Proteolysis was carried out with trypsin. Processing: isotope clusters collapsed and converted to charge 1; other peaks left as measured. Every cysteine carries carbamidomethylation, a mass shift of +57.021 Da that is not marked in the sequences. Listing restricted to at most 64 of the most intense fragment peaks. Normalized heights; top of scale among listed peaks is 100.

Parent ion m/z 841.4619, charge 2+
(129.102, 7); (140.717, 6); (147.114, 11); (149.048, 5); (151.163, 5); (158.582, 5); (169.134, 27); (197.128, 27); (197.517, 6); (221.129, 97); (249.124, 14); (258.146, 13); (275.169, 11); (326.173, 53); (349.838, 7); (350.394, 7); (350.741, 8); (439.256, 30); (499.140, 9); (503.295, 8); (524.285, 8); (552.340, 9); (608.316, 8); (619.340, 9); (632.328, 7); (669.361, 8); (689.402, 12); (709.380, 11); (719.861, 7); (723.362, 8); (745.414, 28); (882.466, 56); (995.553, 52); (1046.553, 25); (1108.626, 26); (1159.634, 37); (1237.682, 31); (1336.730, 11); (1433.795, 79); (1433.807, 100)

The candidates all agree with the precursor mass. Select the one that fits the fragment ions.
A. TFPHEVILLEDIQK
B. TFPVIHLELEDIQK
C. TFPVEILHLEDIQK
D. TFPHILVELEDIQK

TFPVEILHLEDIQK, choice C. b and y ions matched to peaks: 7 for A, 9 for B, 12 for C and 7 for D.

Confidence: 0.99
Interpreted peaks: 129.102 [y1-H2O], 147.114 [y1], 169.134 [internal PV-CO], 197.128 [internal PV], 221.129 [a2], 249.124 [b2], 258.146 [y2-NH3], 275.169 [y2], 326.173 [internal PVE], 439.256 [internal PVEI], 552.340 [internal PVEIL], 619.340 [y10++], 632.328 [y5], 669.361 [b6-H2O], 689.402 [internal PVEILH], 745.414 [y6], 882.466 [y7], 995.553 [y8], 1108.626 [y9], 1237.682 [y10], 1336.730 [y11], 1433.795 [y12]